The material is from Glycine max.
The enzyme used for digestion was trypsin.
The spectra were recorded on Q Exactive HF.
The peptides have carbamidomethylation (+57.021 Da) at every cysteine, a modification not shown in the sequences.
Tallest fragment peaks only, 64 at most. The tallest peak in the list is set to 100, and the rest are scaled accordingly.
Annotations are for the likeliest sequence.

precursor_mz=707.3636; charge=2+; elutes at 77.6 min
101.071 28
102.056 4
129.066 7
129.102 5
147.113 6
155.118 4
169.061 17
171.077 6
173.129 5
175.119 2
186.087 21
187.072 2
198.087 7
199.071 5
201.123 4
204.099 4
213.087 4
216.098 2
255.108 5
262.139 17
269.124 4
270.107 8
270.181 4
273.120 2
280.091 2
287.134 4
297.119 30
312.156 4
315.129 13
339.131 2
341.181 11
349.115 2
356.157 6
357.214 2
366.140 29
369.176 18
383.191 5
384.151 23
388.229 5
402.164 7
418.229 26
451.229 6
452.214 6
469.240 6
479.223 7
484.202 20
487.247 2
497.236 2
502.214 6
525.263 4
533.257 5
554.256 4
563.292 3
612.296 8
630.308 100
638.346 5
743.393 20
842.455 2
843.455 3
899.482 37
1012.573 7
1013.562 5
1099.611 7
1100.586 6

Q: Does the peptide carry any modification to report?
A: None to report.

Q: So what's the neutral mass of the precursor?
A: Take the m/z, subtract 1.00728, multiply what remains by 2, and you get 1412.713 Da.

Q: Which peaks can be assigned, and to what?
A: 147.113 = y1; 262.139 = y2; 418.229 = y4; 533.257 = y5; 630.308 = y6; 743.393 = y7; 842.455 = y8; 899.482 = y9; 1012.573 = y10; 187.072 = b2; 315.129 = b3; 402.164 = b4; 129.102 = y1-18; 612.296 = y6-18; 169.061 = b2-18; 297.119 = b3-18; 384.151 = b4-18; 497.236 = b5-18; 554.256 = b6-18; 102.056 = a1; 287.134 = a3; 173.129 = internal-SI-28; 186.087 = internal-GQ; 198.087 = internal-QS-18; 201.123 = internal-SI; 213.087 = internal-PD; 216.098 = internal-QS; 255.108 = internal-GQS-18; 270.107 = internal-PDG; 270.181 = internal-IGV; 273.120 = internal-GQS; 357.214 = internal-SIGV; 369.176 = internal-PDGV; 383.191 = internal-IPDG; 484.202 = internal-PDGVD; 101.071 = Imm-Q

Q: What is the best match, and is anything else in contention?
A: EGQSIGVIPDGVDK
Confidence: very strong

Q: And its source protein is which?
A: Ferredoxin--NADP reductase, chloroplastic (LOC100793840, A0A0R4J5K2), residues 120 to 133; the same sequence is also encoded elsewhere (other genes: 2).

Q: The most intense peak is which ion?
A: For m/z 630.308, the assignment is y6: the last 6 residues (PDGVDK), charge 1+.

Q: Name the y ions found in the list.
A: y1, y2, y4, y5, y6, y7, y8, y9 and y10.